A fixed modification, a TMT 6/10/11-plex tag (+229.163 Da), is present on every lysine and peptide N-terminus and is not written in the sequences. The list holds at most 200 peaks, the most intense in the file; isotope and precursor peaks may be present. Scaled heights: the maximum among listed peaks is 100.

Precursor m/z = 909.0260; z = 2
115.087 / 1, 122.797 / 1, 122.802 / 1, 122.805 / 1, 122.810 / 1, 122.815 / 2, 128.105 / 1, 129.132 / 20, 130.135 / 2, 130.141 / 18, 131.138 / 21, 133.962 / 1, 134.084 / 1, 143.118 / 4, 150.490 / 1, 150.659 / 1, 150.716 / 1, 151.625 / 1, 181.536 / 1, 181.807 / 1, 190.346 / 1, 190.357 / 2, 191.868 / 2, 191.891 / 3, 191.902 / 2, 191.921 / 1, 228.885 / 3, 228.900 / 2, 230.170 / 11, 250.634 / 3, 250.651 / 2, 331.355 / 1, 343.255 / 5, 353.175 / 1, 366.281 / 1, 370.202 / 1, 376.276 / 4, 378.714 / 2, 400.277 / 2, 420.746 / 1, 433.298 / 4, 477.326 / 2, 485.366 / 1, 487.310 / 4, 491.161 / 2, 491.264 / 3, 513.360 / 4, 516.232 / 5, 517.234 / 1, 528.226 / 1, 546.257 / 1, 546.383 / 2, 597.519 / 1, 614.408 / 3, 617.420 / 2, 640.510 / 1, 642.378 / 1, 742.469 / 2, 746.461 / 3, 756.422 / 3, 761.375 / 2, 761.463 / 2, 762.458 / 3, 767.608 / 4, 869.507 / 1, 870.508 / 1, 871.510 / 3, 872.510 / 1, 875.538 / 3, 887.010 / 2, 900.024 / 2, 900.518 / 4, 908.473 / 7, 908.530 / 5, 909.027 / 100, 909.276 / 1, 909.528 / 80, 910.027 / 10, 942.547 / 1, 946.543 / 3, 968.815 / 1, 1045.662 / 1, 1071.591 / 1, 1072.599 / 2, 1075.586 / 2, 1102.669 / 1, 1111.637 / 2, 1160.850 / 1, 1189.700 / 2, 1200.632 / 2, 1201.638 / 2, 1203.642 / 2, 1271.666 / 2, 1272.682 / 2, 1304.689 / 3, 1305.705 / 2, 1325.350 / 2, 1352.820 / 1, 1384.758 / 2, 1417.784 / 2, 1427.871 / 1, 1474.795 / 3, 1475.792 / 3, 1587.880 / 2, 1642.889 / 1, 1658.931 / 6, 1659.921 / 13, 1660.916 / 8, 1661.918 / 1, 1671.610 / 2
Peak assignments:
mz,ion
909.027,p^2+
909.528,p^2+ isotope
131.138,reporter
129.132,reporter
130.141,reporter
230.170,whole tag
910.027,p^2+ 2nd isotope
343.255,b1
900.518,p-NH3^2+
433.298,y2
376.276,y1
513.360,b3
1304.689,y10
1474.795,y12
946.543,y7
871.510,b6
746.461,y5
1475.792,y12 isotope
614.408,b4
400.277,b2
617.420,y4
1384.758,b11
1203.642,y9
900.024,p-H2O^2+
546.383,y3
1075.586,y8
130.135,reporter
1271.666,b10
1200.632,b9
1417.784,y11
1072.599,b8 isotope
1201.638,b9 isotope
742.469,b5
872.510,b6 isotope
1071.591,b8
485.366,a3
942.547,b7
Possible identities:
1. LGLTQEAQ(deam)EALGK - 0.99
PTMs: deamidation on Q8 | Molecular formula: C74[13C]8H139N17[15N]2O26 | Calculated monoisotopic mass: 1816.0348 Da | Mass error: +1.5 ppm | Intensity explained: 69% | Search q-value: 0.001

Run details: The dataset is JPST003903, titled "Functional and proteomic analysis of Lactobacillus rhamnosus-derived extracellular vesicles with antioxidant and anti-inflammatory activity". The sample derives from Lacticaseibacillus rhamnosus. Experimental condition: strain: BS-Pro-8 (KCTC 15876BP); material: bacterial vesicles (extracellular vesicles and cell-derived vesicles, pooled); method: TMT 6-plex, nano-LC C18, Orbitrap Exploris 480; tmt channels: extracellular vesicles and cell-derived vesicles. Enzyme used for proteolysis: trypsin. Fragmentation method: HCD.